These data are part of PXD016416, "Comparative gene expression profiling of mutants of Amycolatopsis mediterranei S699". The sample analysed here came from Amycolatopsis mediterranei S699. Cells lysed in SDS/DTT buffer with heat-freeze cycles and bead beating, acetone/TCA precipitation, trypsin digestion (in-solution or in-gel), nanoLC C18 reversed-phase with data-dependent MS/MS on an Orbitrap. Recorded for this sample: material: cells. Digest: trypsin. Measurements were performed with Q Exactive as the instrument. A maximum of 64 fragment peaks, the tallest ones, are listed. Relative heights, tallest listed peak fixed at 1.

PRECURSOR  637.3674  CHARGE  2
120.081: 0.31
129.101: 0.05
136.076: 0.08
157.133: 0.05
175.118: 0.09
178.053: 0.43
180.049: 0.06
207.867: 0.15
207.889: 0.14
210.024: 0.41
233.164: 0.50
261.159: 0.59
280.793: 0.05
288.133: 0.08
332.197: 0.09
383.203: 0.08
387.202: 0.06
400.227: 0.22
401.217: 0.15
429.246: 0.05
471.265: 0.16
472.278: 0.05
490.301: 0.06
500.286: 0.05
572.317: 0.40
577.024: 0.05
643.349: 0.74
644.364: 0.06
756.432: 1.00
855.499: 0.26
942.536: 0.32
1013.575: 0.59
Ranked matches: {"IFASVLATAPQR": "very strong"}
Mods: none
Calculated mass: 1272.7190 Da
Precursor error: +1.0 ppm
Intensity explained: 75%
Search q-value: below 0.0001
Fragment annotation: immonium F = 120.081, y(1) = 175.118, a(2) = 233.164, b(2) = 261.159, b(3) = 332.197, y(3)-NH3 = 383.203, y(3) = 400.227, b(4)-H2O = 401.217, y(4) = 471.265, b(5)-H2O = 500.286, y(5) = 572.317, y(6) = 643.349, y(7) = 756.432, y(8) = 855.499, y(9) = 942.536, y(10) = 1013.575